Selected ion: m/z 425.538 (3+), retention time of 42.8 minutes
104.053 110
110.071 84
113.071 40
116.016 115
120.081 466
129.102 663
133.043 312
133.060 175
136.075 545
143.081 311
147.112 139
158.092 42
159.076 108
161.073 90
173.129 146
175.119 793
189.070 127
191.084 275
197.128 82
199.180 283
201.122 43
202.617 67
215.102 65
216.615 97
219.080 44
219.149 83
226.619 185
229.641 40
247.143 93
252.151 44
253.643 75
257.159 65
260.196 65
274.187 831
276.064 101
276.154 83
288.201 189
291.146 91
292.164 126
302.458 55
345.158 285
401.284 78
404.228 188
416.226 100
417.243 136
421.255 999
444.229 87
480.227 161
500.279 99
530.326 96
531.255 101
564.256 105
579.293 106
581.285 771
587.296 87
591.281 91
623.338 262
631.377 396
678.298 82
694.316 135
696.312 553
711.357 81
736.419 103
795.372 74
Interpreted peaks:
104.053  immonium M
120.081  immonium F
133.043  immonium C(cam)
136.075  immonium Y
158.092  y1-NH3
161.073  GM-CO internal
175.119  y1
189.070  GM internal
202.617  y3-NH3++
215.102  VD internal
219.149  FV-CO internal
247.143  FV internal
257.159  y2-NH3
274.187  y2
276.064  DC(cam) internal
291.146  y4++
292.164  b2
404.228  y3-NH3
421.255  y3
480.227  b4
564.256  y4-NH3
579.293  b5
581.285  y4
678.298  y5-H2O
694.316  b6
696.312  y5
795.372  y6
Peptide call: YKGMVDC(cam)FVR
Reliability: probable, 95%
Mods: carbamidomethylation on C7
Backbone bonds with an ion: 7 of 9
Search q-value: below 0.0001
Precursor neutral mass: 1273.592 Da
Residues whose order the peaks leave open: Y1-K2, G3-M4

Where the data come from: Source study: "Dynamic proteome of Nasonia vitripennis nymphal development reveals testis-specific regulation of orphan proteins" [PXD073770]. Organism: Nasonia vitripennis. Protein cleavage by trypsin. Data were collected on Q Exactive HF.